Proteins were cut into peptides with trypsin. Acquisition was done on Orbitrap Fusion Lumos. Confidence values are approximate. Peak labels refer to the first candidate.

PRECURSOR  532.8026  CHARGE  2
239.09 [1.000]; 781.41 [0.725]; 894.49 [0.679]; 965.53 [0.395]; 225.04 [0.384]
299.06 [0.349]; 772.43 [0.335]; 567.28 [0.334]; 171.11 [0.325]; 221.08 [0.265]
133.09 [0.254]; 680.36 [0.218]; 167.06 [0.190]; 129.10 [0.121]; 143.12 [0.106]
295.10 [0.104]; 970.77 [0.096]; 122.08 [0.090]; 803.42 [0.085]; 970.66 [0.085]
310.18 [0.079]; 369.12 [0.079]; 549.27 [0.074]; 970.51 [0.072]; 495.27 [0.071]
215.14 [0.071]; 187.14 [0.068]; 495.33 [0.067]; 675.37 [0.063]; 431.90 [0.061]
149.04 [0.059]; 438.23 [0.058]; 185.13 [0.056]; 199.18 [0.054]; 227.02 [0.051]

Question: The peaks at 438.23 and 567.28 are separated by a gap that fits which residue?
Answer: Spacing 129.05 -> glutamate (E), residue mass 129.04.

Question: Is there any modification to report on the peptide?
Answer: The answer is no.

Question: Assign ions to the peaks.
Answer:
y6: 781.41
y7: 894.49
y8: 965.53
y4: 567.28
b2: 171.11
y5: 680.36
y1-H2O: 129.10
a2: 143.12
y2: 310.18
y4-H2O: 549.27
int LT: 215.14
int LT-CO: 187.14
y3: 438.23
int AL: 185.13

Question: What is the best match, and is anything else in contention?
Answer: VALTIEQYK [confident]